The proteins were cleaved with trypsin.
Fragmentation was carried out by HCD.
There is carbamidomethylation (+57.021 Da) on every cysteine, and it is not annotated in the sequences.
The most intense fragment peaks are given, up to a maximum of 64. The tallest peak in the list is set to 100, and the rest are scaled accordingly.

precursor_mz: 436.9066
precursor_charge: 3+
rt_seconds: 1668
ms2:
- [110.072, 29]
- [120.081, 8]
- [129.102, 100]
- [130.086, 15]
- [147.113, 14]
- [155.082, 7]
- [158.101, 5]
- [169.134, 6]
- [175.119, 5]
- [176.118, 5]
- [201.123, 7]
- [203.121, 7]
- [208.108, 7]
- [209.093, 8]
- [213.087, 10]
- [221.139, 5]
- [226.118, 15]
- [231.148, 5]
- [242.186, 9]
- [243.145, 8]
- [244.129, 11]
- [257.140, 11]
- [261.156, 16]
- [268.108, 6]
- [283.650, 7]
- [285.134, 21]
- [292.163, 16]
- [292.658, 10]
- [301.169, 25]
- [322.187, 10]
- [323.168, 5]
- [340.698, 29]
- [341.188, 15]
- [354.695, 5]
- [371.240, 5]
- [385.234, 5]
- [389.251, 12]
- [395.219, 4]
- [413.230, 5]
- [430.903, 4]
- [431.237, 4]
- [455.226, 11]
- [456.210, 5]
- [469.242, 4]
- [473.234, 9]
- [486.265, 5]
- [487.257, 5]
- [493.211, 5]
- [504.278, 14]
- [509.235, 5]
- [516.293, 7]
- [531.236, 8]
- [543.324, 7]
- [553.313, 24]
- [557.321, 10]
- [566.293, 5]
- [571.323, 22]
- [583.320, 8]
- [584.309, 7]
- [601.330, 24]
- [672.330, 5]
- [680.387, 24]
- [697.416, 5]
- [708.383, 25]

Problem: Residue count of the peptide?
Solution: A total of 11 residues.

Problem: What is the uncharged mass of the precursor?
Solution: Subtract 1.00728 from the m/z and multiply the result by 3: 1307.698 Da.

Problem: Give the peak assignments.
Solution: {"147.113": "y1 +K", "261.156": "y2 +N", "389.251": "y3 +K", "504.278": "y4 +D", "601.330": "y5 +P", "301.169": "y5++", "571.323": "b5", "708.383": "b6 +H", "354.695": "b6++", "129.102": "y1-H2O", "130.086": "y1-NH3", "243.145": "y2-H2O", "244.129": "y2-NH3", "371.240": "y3-H2O", "486.265": "y4-H2O", "487.257": "y4-NH3", "583.320": "y5-H2O", "584.309": "y5-NH3", "292.163": "y5-H2O++", "292.658": "y5-NH3++", "553.313": "b5-H2O", "155.082": "a2", "680.387": "a6", "430.903": "precursor-H2O+++", "213.087": "internal-PD", "242.186": "internal-LK", "257.140": "internal-FH-CO", "285.134": "internal-FH", "413.230": "internal-KFH", "455.226": "internal-PDKN", "110.072": "H immonium", "120.081": "F immonium", "431.237": "precursor-H2O+++ isotope"}

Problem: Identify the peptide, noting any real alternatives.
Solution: [-17.0265]-QALKFHPDKNK [99%]

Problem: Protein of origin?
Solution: DnaJ homolog subfamily B member 4 (DNAJB4, Q9UDY4), residues 27 to 37.